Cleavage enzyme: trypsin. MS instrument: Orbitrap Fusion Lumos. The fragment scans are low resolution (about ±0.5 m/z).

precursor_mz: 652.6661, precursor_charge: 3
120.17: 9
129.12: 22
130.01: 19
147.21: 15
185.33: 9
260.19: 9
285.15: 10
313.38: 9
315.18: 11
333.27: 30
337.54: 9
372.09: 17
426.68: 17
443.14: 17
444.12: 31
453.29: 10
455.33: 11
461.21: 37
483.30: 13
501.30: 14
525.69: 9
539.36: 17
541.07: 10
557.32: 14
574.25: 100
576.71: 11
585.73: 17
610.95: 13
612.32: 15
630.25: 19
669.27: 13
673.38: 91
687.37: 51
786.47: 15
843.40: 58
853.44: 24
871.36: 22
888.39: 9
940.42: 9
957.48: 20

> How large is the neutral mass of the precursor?
(m/z − 1.00728) × 3 = 1954.976 Da.

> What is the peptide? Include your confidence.
1) KGWEEGPSQNGLVLQGEK: 99%

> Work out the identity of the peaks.
129.12 y1-H2O; 147.21 y1; 315.18 y3-H2O; 333.27 y3; 372.09 b3; 461.21 y4; 483.30 b4-H2O; 501.30 b4; 557.32 b10^2+ or y5-NH3; 574.25 y5; 576.71 b11-H2O^2+; 585.73 b11^2+; 612.32 b5-H2O; 630.25 b5; 669.27 b6-H2O; 673.38 y6; 687.37 b6; 786.47 y7; 843.40 y8; 853.44 b8-H2O; 871.36 b8; 957.48 y9

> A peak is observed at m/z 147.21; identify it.
m/z 147.21, ion y1, the last residue (K), charge 1+.

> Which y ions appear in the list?
y1, y3, y4, y5, y6, y7, y8 and y9.

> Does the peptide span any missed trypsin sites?
1 skipped, after K1.

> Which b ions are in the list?
b3, b4, b5, b6, b8 and b11.